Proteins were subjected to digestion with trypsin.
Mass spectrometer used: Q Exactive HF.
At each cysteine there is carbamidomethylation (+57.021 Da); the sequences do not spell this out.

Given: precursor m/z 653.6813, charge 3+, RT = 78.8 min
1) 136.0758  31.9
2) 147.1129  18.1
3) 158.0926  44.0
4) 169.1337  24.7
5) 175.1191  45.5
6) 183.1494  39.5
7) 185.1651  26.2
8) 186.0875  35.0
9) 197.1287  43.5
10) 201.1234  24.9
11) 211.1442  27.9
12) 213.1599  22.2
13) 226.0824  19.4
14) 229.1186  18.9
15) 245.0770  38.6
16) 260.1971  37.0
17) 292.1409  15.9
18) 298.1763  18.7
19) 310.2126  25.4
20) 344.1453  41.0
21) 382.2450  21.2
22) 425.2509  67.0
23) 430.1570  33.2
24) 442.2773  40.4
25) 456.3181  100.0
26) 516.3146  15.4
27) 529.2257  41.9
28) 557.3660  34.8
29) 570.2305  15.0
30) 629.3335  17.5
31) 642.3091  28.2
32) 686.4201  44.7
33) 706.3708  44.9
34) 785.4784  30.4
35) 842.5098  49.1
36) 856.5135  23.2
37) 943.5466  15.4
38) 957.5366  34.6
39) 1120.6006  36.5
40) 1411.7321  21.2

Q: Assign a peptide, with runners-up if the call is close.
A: NADEVIVSSTSAEVTPVIK - 99%

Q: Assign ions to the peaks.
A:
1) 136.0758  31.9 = none
2) 147.1129  18.1 = y_1
3) 158.0926  44.0 = a_2
4) 169.1337  24.7 = none
5) 175.1191  45.5 = none
6) 183.1494  39.5 = none
7) 185.1651  26.2 = none
8) 186.0875  35.0 = b_2
9) 197.1287  43.5 = none
10) 201.1234  24.9 = none
11) 211.1442  27.9 = none
12) 213.1599  22.2 = none
13) 226.0824  19.4 = none
14) 229.1186  18.9 = none
15) 245.0770  38.6 = none
16) 260.1971  37.0 = y_2
17) 292.1409  15.9 = none
18) 298.1763  18.7 = int(VTP)
19) 310.2126  25.4 = int(PVI)
20) 344.1453  41.0 = int(DEV)
21) 382.2450  21.2 = none
22) 425.2509  67.0 = none
23) 430.1570  33.2 = b_4
24) 442.2773  40.4 = none
25) 456.3181  100.0 = y_4
26) 516.3146  15.4 = none
27) 529.2257  41.9 = b_5
28) 557.3660  34.8 = y_5
29) 570.2305  15.0 = none
30) 629.3335  17.5 = none
31) 642.3091  28.2 = b_6
32) 686.4201  44.7 = none
33) 706.3708  44.9 = none
34) 785.4784  30.4 = y_7
35) 842.5098  49.1 = none
36) 856.5135  23.2 = y_8
37) 943.5466  15.4 = y_9
38) 957.5366  34.6 = none
39) 1120.6006  36.5 = none
40) 1411.7321  21.2 = none
Further peaks fit a co-eluting peptide: ENPPIPGHYDGVGIEIVR [z=3] - y_1 175.1191, y_4 516.3146, y_6 686.4201, y_8 842.5098, y_9 957.5366, y_10 1120.6006, y_13 1411.7321